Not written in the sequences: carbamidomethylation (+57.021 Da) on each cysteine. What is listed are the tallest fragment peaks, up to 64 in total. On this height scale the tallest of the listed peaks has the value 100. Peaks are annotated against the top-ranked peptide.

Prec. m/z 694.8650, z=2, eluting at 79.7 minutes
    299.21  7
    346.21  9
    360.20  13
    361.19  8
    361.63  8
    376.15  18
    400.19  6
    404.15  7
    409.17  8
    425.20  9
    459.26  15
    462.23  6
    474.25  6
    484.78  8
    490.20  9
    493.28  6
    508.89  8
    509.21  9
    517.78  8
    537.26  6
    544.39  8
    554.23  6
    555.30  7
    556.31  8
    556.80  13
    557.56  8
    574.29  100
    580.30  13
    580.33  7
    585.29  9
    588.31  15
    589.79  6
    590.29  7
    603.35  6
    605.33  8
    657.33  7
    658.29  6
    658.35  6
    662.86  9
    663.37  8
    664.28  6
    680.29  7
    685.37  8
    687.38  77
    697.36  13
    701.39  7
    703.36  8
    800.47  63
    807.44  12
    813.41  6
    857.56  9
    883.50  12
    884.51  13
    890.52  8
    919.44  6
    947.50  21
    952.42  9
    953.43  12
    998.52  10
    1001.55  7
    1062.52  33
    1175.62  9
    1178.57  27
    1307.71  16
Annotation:
360.20	y3+ +NAR
459.26	y4+ +V
574.29	y5+ +D
687.38	y6+ +I
800.47	y7+ +L
947.50	y8+ +M(ox)
474.25	y8++
1062.52	y9+ +D
1175.62	y10+ +L
588.31	y10++
883.50	y8-CH4SO+
556.31	y10-CH4SO++
425.20	b4-NH3+
299.21	a3+
662.86	prec-CH4SO++
376.15	internal LDM(ox)
490.20	internal NLDM(ox)
884.51	y8-CH4SO+ 13C
Putative IDs: {"VNLDM(ox)LIDVNAR": "99%"}
Modified residues: oxidation on M5 | Elemental formula: C58H101N17O20S | Calculated monoisotopic mass: 1387.7130 Da | Error: +1.8 ppm | Intensity explained: 53% | Bonds covered: 8 of 11 | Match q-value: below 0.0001 | Protein: Uncharacterized protein C18B11.03c (SPAC18B11.03c, Q09710) | Location: 267-278 | Order not shown by the fragments: V1-N2, N10-R12

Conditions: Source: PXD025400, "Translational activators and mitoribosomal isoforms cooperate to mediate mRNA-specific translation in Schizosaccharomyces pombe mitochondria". Taxon: Schizosaccharomyces pombe 927. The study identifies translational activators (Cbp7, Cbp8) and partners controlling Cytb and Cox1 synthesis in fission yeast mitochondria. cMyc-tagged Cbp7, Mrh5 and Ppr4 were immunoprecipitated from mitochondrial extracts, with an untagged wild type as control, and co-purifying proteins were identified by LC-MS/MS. Sample details: material: mitochondria; extract: anti-cMyc immunoprecipitate. The proteins were cleaved with trypsin. Source instrument: timsTOF Pro.